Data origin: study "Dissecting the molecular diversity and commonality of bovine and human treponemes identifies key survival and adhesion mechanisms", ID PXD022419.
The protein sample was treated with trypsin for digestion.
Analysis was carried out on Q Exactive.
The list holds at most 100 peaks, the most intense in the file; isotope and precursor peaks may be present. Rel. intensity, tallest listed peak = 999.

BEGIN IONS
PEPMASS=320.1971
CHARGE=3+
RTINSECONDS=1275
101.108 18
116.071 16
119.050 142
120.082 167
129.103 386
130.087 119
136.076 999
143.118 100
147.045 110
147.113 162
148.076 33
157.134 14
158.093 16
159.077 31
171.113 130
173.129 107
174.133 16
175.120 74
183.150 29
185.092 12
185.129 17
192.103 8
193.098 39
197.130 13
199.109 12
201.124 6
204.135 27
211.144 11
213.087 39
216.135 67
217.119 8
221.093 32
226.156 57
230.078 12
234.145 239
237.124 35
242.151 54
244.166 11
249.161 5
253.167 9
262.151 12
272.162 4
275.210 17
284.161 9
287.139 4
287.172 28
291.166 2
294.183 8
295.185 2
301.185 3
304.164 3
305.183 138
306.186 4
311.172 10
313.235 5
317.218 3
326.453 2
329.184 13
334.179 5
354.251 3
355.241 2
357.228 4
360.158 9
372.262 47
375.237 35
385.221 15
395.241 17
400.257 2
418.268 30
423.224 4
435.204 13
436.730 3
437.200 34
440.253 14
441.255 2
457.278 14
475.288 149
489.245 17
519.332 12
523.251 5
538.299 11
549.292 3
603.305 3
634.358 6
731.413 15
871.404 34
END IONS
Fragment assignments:
y1 +K	147.11
y2 +K	275.21
y3 +P	372.26
y4 +F	519.33
y5 +D	634.36
y6 +P	731.41
b4	440.25
y1-H2O	129.10
y1-NH3	130.09
y3-H2O	354.25
b2-NH3	211.14
b4-NH3	423.22
b6-NH3 2+	334.18
a1	101.11
imm. F	120.08
b4 iso1	441.26
Best match: KVPDFPKK
Chance of being right: 90%
Next best: none
Elemental formula: C46H75N11O11
Calculated mass: 957.5648 Da
Bonds covered: 6 of 7
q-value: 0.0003
Protein match: Adenine phosphoribosyltransferase (apt, A0A0B7GVQ0)
Order not fixed by the main ion series: K1-V2